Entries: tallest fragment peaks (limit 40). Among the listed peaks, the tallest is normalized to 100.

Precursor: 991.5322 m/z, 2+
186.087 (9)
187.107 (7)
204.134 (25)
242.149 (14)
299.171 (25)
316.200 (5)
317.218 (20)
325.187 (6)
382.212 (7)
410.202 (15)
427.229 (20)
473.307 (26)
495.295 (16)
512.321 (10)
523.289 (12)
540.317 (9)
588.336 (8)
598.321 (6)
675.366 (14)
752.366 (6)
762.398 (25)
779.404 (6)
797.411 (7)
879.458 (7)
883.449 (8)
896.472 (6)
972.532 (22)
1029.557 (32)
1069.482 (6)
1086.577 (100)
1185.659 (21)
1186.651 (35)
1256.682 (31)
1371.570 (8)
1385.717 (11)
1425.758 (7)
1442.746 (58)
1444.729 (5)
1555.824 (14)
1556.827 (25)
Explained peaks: 186.087: int(GQ), 187.107: y2-NH3, 204.134: y2, 242.149: b3, 299.171: b4, 317.218: y3, 325.187: int(GGPL), 410.202: b5-NH3, 427.229: b5, 473.307: y5, 512.321: a6, 523.289: b6-NH3, 540.317: b6, 588.336: y6, 675.366: y7, 762.398: y8, 779.404: b9-H2O, 797.411: b9, 879.458: b10-NH3, 972.532: y10, 1029.557: y11, 1086.577: y12, 1256.682: y14, 1385.717: y15, 1442.746: y16, 1555.824: y17, 1556.827: y17 iso1
Proposed peptide: GAIGQIGEAVGGPLSSDGVIGK
How sure: 0.99
PTMs: none
Chemical formula: C85H144N24O30
Calculated monoisotopic mass: 1981.0480 Da
Precursor error: +0.9 ppm
Share of listed intensity explained: 80%
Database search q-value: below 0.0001
From protein: Uncharacterized protein (SMACR_04724, A0A8S8ZL00)
Protein positions: 57-78
Species: Sordaria macrospora
Measured neutral mass: 1981.050 Da
Cleavage: one end was not made by the enzyme

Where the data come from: Sample origin: Sordaria macrospora. Experimental condition: strain: R19027 (wild type); genotype: wild type; genome: PRJNA391581; material: mycelium; time: 7 days; medium: BMM liquid medium; method: trypsin digestion, pH 8. The peptides result from digestion with trypsin.